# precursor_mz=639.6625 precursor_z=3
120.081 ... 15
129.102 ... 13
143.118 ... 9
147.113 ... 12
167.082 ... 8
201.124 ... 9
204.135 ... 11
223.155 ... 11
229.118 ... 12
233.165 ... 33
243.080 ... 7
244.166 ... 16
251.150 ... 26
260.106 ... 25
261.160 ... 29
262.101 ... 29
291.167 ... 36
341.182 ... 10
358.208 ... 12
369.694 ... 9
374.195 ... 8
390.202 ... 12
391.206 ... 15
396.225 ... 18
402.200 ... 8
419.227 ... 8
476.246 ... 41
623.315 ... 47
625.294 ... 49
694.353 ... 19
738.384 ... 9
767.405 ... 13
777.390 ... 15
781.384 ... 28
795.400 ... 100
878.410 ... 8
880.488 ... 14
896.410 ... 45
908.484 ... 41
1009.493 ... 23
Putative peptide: HLSTGELGIIDSAFGQSGK
ID confidence: very strong
Other candidates: nothing close
Modifications: none | Monoisotopic mass: 1915.9640 Da | Explained intensity: 72% | Organism: Homo sapiens | Neutral mass: 1915.966 Da | Order not shown by the fragments: H1-L2, S3-E6
Assigned peaks: 795.40: b8, 625.29: b6, 623.32: y6, 896.41: y9, 908.48: b9, 476.25: y5, 291.17: y3, 781.38: y8, 251.15: b2, 1009.49: y10, 694.35: y7, 120.08: imm. F, 777.39: b8-H2O, 880.49: a9, 129.10: y1-H2O, 767.41: a8, 229.12: int(ID), 147.11: y1, 223.16: a2, 204.14: y2, 201.12: int(LS), 738.38: b7, 369.69: b7 2+, 402.20: y4-NH3, 419.23: y4

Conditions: The sample material stems from Homo sapiens. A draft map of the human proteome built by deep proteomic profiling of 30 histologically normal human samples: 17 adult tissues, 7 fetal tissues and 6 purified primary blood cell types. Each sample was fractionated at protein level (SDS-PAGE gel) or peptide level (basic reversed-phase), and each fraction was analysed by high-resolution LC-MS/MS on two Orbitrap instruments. Fragmented by HCD.